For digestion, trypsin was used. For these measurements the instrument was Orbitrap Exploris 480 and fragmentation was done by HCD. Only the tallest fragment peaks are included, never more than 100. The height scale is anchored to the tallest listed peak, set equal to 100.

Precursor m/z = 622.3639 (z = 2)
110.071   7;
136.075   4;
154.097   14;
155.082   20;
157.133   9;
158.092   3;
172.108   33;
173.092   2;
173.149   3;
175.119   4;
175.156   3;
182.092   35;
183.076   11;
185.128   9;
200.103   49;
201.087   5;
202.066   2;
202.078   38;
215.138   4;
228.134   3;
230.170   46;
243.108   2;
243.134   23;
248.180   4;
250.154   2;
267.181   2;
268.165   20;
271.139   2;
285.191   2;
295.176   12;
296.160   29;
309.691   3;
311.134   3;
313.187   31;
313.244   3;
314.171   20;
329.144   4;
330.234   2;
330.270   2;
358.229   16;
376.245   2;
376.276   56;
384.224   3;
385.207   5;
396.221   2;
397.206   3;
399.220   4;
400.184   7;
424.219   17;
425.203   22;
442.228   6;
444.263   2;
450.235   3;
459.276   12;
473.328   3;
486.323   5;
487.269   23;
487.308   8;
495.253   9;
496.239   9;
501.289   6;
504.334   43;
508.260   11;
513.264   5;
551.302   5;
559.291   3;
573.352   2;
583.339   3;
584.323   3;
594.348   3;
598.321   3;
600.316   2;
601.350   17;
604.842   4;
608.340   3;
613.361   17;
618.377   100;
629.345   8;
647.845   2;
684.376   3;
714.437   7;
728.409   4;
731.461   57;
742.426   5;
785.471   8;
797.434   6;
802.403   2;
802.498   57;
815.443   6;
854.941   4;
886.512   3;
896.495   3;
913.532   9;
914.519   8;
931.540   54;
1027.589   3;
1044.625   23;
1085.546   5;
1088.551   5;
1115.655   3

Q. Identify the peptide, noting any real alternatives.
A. QAIEALNQK[+229.1629] (confident, 99%)

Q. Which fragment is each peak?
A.
ion	m/z
y(3)	618.377
y(5)	802.498
y(4)	731.461
y(1)	376.276
y(6)	931.540
b(2)	200.103
tag ion	230.170
y(2)	504.334
b(2)-H2O	182.092
a(2)	172.108
b(3)	313.187
b(3)-NH3	296.160
y(7)	1044.625
int(IE)	243.134
b(4)-NH3	425.203
int(AIE)	314.171
p-H2O++	613.361
b(4)-H2O	424.219
y(3)-NH3	601.350
b(3)-H2O	295.176
b(2)-NH3	183.076
y(6)-H2O	913.532
int(AI-CO)	157.133
b(5)-H2O	495.253
int(AI)	185.128
b(5)-NH3	496.239
y(6)-NH3	914.519
y(2)-NH3	487.308
y(5)-NH3	785.471
y(4)-NH3	714.437
b(4)	442.228
y(2)-H2O	486.323
b(5)	513.264
int(AIEA)	385.207
int(EA)	201.087
int(IE-CO)	215.138
y(8)	1115.655
y(7)-NH3	1027.589
int(LN)	228.134
b(6)-H2O	608.340
int(NQ)	243.108
int(EA-CO)	173.092
a(3)	285.191

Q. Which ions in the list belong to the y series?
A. y1, y2, y3, y4, y5, y6, y7 and y8.

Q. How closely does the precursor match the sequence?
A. Calculated m/z 622.3640 implies an error of -0.2 ppm.

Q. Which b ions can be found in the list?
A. b2, b3, b4 and b5.